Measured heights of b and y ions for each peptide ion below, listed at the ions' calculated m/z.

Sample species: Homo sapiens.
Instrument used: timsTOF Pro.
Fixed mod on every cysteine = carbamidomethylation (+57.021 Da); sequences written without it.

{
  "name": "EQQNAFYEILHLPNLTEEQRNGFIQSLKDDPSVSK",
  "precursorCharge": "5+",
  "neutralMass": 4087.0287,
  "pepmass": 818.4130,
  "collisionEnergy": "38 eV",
  "mz": [258.108,438.227,517.298,538.285,571.247,632.325,743.870,760.901,875.447,960.003,988.531,1010.421,1075.563,1085.526,1139.569,1203.622,1236.589],
  "intensity": [73.3,20.7,100.0,77.1,48.1,47.4,24.4,60.0,45.2,8.1,49.6,46.7,31.9,6.7,17.8,40.7,60.0],
  "ann": ["b2","y8^2","y5","y10^2","b5","y6","b12^2","y14^2","y8","y17^2","y9","b8","y10","b18^2","y20^2","y11","b10"]
}

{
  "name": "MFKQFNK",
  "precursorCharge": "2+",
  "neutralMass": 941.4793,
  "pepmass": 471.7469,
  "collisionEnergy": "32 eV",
  "mz": [261.156,408.224,535.270,536.283,664.378,682.338,811.446],
  "intensity": [80.2,56.3,38.1,78.6,89.7,22.2,100.0],
  "ann": ["y2","y3","b4","y4","y5","b5","y6"]
}

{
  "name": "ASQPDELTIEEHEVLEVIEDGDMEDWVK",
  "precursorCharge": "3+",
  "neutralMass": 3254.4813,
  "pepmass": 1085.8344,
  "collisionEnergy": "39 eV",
  "mz": [246.181,287.135,432.261,547.287,741.341,789.868,807.371,910.931,922.398,955.473,960.465,979.419,1017.007,1081.529,1086.494,1094.446,1223.489,1336.573,1355.108,1435.641,1436.658,1479.660,1485.184],
  "intensity": [42.3,38.0,36.2,48.8,4.7,50.2,26.3,46.9,33.3,38.0,35.7,25.3,42.3,32.9,100.0,34.7,17.4,21.6,44.1,22.5,32.4,9.4,33.3],
  "ann": ["y2","b3","y3","y4","b7","b14^2","y6","b16^2","y7","b9","b17^2","y8","b18^2","b19^2","y18^2","y9","y10","y11","b24^2","y12","y24^2","b13","y25^2"]
}

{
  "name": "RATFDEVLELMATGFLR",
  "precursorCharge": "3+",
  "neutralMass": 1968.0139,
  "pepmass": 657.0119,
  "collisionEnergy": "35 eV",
  "mz": [410.203,476.262,492.293,531.267,591.289,593.341,664.378,720.331,795.418,819.400,908.502,1061.526,1150.629],
  "intensity": [100.0,59.7,24.4,89.9,56.3,64.7,49.6,42.0,22.7,76.5,57.1,64.7,36.1],
  "ann": ["b7^2","b4","y4","b9^2","b5","y5","y6","b6","y7","b7","y8","b9","y10"]
}

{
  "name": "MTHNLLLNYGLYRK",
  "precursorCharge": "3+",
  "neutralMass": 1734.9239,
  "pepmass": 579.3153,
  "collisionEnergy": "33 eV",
  "mz": [318.695,370.154,400.227,412.228,457.248,466.277,469.250,484.197,513.790,579.361,597.281,636.383,710.365,752.425,795.417,799.446,913.489],
  "intensity": [63.2,59.5,46.6,12.3,86.5,100.0,66.3,77.3,76.1,31.9,54.0,97.6,78.5,72.4,35.6,82.2,33.7],
  "ann": ["y5^2","b3","y6^2","b7^2","y7^2","y3","b8^2","b4","y8^2","y4","b5","y5","b6","y12^2","b13^2","y6","y7"]
}

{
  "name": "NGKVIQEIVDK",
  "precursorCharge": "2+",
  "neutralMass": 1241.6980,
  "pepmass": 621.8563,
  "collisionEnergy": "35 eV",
  "mz": [262.140,300.167,474.292,640.378,731.393,844.477,882.504,943.546,981.573,1071.641,1128.662],
  "intensity": [78.9,100.0,20.3,51.6,35.2,39.8,32.8,35.9,74.2,35.9,32.0],
  "ann": ["y2","b3","y4","b6","y6","y7","b8","y8","b9","y9","y10"]
}

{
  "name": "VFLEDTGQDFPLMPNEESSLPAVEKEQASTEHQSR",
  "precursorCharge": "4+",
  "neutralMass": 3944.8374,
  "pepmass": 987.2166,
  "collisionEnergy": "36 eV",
  "mz": [360.228,844.391,848.916,890.425,992.490,1005.452,1152.521,1227.081,1493.698],
  "intensity": [100.0,51.7,62.3,52.4,81.2,51.7,41.0,77.9,27.1],
  "ann": ["b3","y7","y15^2","b8","y18^2","b9","b10","y22^2","b13"]
}

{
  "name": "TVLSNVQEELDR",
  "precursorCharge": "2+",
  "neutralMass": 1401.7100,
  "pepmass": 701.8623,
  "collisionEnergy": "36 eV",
  "mz": [201.123,290.146,314.207,532.273,661.315,789.374,888.442,1089.517,1202.601],
  "intensity": [100.0,60.0,68.9,83.4,15.2,14.5,30.3,77.9,29.7],
  "ann": ["b2","y2","b3","y4","y5","y6","y7","y9","y10"]
}

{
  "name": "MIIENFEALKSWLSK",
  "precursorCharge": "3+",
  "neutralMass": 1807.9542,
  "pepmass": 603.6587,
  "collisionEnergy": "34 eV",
  "mz": [234.145,245.132,358.216,531.303,533.308,620.340,661.859,726.380,748.435,782.922,861.519,932.556,1061.599],
  "intensity": [62.0,37.2,79.3,80.2,48.8,57.9,100.0,49.6,64.5,64.5,37.2,47.1,56.2],
  "ann": ["y2","b2","b3","y9^2","y4","y5","y11^2","y12^2","y6","y13^2","y7","y8","y9"]
}

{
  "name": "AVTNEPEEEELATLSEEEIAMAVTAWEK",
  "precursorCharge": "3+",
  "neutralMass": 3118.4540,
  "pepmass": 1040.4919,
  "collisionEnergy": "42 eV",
  "mz": [272.160,276.155,386.203,462.235,515.246,533.272,560.297,612.299,634.320,689.340,733.388,741.341,753.861,804.425,853.919,870.384,935.466,999.427,1006.503,1119.587,1128.469,1241.553,1248.629,1303.115,1312.590,1377.672,1413.638,1506.714,1593.746],
  "intensity": [30.8,40.8,24.4,39.6,78.8,46.8,48.0,16.8,78.0,26.8,44.0,42.0,40.4,74.0,28.0,28.4,100.0,18.0,66.0,22.4,33.2,34.0,14.8,32.4,22.4,27.6,12.4,3.6,11.6],
  "ann": ["b3","y2","b4","y3","b5","y4","y10^2","b6","y5","y12^2","y6","b7","y13^2","y7","y15^2","b8","y8","b9","y9","y10","b10","b11","y11","y23^2","b12","y12","b13","y13","y14"]
}